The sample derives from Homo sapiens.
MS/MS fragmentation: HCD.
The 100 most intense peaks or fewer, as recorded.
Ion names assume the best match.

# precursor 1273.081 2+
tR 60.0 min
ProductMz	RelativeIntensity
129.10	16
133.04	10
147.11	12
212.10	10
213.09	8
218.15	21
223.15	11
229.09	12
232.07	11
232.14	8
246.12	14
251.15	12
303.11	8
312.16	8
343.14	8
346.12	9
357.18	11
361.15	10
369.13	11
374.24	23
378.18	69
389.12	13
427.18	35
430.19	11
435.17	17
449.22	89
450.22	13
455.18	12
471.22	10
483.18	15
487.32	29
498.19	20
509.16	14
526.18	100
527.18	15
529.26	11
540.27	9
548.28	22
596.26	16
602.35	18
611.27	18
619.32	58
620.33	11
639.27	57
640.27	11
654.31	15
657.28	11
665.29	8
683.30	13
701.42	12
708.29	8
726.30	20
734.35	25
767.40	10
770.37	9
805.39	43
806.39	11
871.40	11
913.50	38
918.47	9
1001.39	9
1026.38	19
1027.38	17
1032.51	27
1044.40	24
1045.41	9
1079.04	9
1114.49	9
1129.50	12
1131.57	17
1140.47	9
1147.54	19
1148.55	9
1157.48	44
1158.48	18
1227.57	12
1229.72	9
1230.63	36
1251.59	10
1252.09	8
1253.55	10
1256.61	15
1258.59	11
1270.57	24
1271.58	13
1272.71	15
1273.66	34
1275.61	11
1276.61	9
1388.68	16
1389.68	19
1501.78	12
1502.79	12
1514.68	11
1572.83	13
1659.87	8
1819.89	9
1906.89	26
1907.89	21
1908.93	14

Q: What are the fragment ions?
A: 147.11 [y1 +K]; 218.15 [y2 +A]; 378.18 [y3 +C(+57.02)]; 449.22 [y4 +A]; 548.28 [y5 +V]; 619.32 [y6 +A]; 734.35 [y7 +D]; 805.39 [y8 +A]; 918.47 [y9 +I]; 1032.51 [y10 +N]; 1147.54 [y11 +D]; 1275.61 [y12 +Q]; 1388.68 [y13 +L]; 1501.78 [y14 +L]; 1906.89 [y18]; 1079.04 [y20++ +HL]; 229.09 [b2 +(+43.01)-NA]; 389.12 [b3 +C(+57.02)]; 526.18 [b4 +H]; 639.27 [b5 +L]; 726.30 [b6 +S]; 1044.40 [b9 +C(+57.02)SA]; 1157.48 [b10 +L]; 1270.57 [b11 +L]; 129.10 [y1-H2O]; 361.15 [y3-NH3]; 1258.59 [y12-NH3]; 509.16 [b4-NH3]; 708.29 [b6-H2O]; 1026.38 [b9-H2O]; 1140.47 [b10-NH3]; 1253.55 [b11-NH3]; 498.19 [a4]; 611.27 [a5]; 223.15 [internal HL-CO]; 232.07 [internal AC(+57.02)]; 251.15 [internal HL]; 303.11 [internal AC(+57.02)A]; 357.18 [internal LQD]; 369.13 [internal AC(+57.02)H]; 471.22 [internal LQDN]; 133.04 [imm(C(cam))]; 450.22 [y4 M+1]; 527.18 [b4 M+1]; 620.33 [y6 M+1]; 640.27 [b5 M+1]; 806.39 [y8 M+1]; 1158.48 [b10 M+1]; 1389.68 [y13 M+1]; 1502.79 [y14 M+1]; 1907.89 [y18 M+1]

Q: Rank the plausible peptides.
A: (+43.01)-NAC(+57.02)HLSC(+57.02)SALLQDNIADAVAC(+57.02)AK (very strong, 99%)

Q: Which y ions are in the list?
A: y1, y2, y3, y4, y5, y6, y7, y8, y9, y10, y11, y12, y13, y14, y18 and y20.

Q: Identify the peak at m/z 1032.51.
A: Peak m/z 1032.51 -> y10: the last 10 residues (NIADAVACAK), charge 1+.

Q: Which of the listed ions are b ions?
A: b2, b3, b4, b5, b6, b9, b10 and b11.